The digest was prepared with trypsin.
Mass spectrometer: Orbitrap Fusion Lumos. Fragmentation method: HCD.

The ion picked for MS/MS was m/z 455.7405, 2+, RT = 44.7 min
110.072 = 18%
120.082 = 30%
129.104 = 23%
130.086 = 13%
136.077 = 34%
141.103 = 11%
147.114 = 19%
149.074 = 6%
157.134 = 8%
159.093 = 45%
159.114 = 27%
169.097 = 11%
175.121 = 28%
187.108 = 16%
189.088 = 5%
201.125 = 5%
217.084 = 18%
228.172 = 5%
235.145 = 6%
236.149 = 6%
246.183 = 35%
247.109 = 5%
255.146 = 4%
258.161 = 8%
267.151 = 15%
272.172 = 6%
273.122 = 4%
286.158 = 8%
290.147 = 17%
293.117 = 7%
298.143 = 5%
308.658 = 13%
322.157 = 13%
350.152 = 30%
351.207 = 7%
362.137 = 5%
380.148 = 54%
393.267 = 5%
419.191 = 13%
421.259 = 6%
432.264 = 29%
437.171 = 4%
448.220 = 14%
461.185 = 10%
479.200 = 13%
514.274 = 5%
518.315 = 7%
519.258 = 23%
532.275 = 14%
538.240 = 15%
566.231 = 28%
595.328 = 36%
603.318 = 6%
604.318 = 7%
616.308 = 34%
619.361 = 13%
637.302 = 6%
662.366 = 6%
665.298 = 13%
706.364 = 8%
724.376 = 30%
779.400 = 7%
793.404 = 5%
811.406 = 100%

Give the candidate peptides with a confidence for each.
WYTDVVK
Chance of being right: 0.95

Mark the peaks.
129.104 y1-H2O
130.086 y1-NH3
136.077 Y immonium
147.114 y1
159.093 W immonium
228.172 y2-H2O
246.183 y2
322.157 a2
350.152 b2
362.137 int. YTD-H2O
380.148 int. YTD
566.231 b4
637.302 a5
665.298 b5